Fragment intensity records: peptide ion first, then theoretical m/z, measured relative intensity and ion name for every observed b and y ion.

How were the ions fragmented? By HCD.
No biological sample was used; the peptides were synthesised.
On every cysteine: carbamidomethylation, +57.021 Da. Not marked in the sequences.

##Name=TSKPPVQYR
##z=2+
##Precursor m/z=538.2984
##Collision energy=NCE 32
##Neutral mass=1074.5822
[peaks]
175.119; 2% [y1]
189.087; 2% [b2]
317.182; 2% [b3]
331.685; 4% [y5^2]
380.211; 38% [y6^2]
414.235; 2% [b4]
444.259; 6% [y7^2]
466.241; 1% [y3]
565.309; 2% [y4]
662.362; 25% [y5]
759.415; 100% [y6]
887.510; 4% [y7]

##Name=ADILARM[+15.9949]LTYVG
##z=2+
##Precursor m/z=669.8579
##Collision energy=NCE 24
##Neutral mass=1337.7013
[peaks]
175.108; 38% [y2]
187.071; 3% [b2]
300.155; 12% [b3]
338.171; 15% [y3]
394.210; 3% [b7^2]
413.239; 4% [b4]
439.219; 4% [y4]
450.752; 3% [b8^2]
484.277; 3% [b5]
501.276; 35% [b9^2]
582.808; 43% [b10^2]
632.342; 18% [b11^2]
640.378; 3% [b6]
787.413; 5% [b7]
855.439; 6% [y7]
900.497; 22% [b8]
926.476; 17% [y8]
1001.545; 56% [b9]
1039.560; 8% [y9]
1152.645; 1% [y10]
1164.608; 100% [b10]

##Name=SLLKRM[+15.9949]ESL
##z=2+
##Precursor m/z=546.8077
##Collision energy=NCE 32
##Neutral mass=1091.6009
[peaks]
132.102; 13% [y1]
201.123; 100% [b2]
219.134; 19% [y2]
314.207; 8% [b3]
390.208; 21% [y6^2]
437.744; 30% [b7^2]
446.750; 89% [y7^2]
481.260; 24% [b8^2]
503.292; 11% [y8^2]
598.404; 12% [b5]
651.313; 32% [y5]
779.408; 67% [y6]
874.482; 15% [b7]
892.492; 78% [y7]

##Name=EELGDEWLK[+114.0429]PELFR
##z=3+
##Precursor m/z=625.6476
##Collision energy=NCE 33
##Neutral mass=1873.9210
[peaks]
175.119; 3% [y1]
259.092; 7% [b2]
322.187; 3% [y2]
331.187; 11% [y5^2]
435.271; 7% [y3]
452.256; 13% [y6^2]
508.798; 2% [y7^2]
544.225; 1% [b5]
564.314; 6% [y4]
601.838; 2% [y8^2]
661.367; 100% [y5]
673.268; 1% [b6]
752.383; 2% [y11^2]
808.925; 1% [y12^2]
859.347; 2% [b7]
903.505; 16% [y6]
972.431; 1% [b8]
1016.589; 9% [y7]
1202.668; 2% [y8]

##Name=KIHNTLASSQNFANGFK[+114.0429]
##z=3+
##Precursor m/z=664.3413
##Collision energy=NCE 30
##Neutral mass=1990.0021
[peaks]
242.186; 5% [b2]
261.156; 100% [y1]
297.672; 12% [b5^2]
354.214; 20% [b6^2]
379.245; 9% [b3]
389.732; 36% [b7^2]
408.224; 30% [y2]
433.248; 17% [b8^2]
465.246; 36% [y3]
476.764; 12% [b9^2]
493.288; 4% [b4]
540.793; 16% [b10^2]
579.289; 24% [y4]
594.336; 14% [b5]
597.815; 25% [b11^2]
650.326; 31% [y5]
671.349; 21% [b12^2]
706.868; 7% [b13^2]
707.420; 18% [b6]
763.889; 5% [b14^2]
778.457; 37% [b7]
792.400; 12% [b15^2]
797.394; 29% [y6]
865.489; 21% [b8]
911.437; 20% [y7]
952.521; 14% [b9]
1039.496; 5% [y8]
1080.580; 10% [b10]
1194.623; 7% [b11]
1213.560; 4% [y10]

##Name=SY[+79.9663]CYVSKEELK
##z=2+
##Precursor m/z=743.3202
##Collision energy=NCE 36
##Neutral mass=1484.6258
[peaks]
147.113; 33% [y1]
260.197; 30% [y2]
331.069; 100% [b2]
367.208; 1% [y6^2]
389.239; 11% [y3]
491.100; 84% [b3]
518.282; 26% [y4]
578.289; 10% [y9^2]
646.377; 19% [y5]
654.163; 16% [b4]
699.804; 4% [y10^2]
733.409; 71% [y6]
753.231; 5% [b5]
832.477; 45% [y7]
840.263; 1% [b6]
995.541; 32% [y8]
1097.401; 4% [b8]
1155.571; 21% [y9]
1226.443; 10% [b9]
1339.528; 1% [b10]

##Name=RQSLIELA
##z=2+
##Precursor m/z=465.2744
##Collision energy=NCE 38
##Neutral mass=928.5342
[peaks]
203.139; 17% [y2]
285.167; 3% [b2]
372.199; 10% [b3]
485.283; 48% [b4]
598.367; 47% [b5]
727.410; 100% [b6]
840.494; 2% [b7]

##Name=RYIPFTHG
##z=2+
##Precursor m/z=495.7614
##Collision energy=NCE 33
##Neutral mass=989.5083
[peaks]
213.098; 100% [y2]
314.146; 19% [y3]
320.172; 6% [b2]
433.256; 43% [b3]
458.245; 8% [b7^2]
461.214; 5% [y4]
558.267; 12% [y5]
677.377; 39% [b5]
778.425; 83% [b6]

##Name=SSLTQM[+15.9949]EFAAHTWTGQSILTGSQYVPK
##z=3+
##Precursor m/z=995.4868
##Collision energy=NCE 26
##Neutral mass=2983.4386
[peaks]
175.071; 4% [b2]
244.166; 100% [y2]
343.234; 12% [y3]
389.203; 16% [b4]
778.409; 40% [y7]
793.340; 4% [b7]
804.362; 8% [b14^2]
879.457; 64% [y8]
896.902; 12% [b16^2]
940.408; 16% [b8]
951.989; 8% [y17^2]
992.541; 64% [y9]
1096.560; 16% [y20^2]
1105.625; 16% [y10]
1161.082; 20% [y21^2]
1192.657; 36% [y11]
1234.599; 36% [y22^2]
1298.629; 20% [y23^2]
1349.152; 24% [y24^2]
1371.147; 8% [b25^2]
1377.737; 16% [y13]
1478.785; 12% [y14]
1506.668; 4% [b13]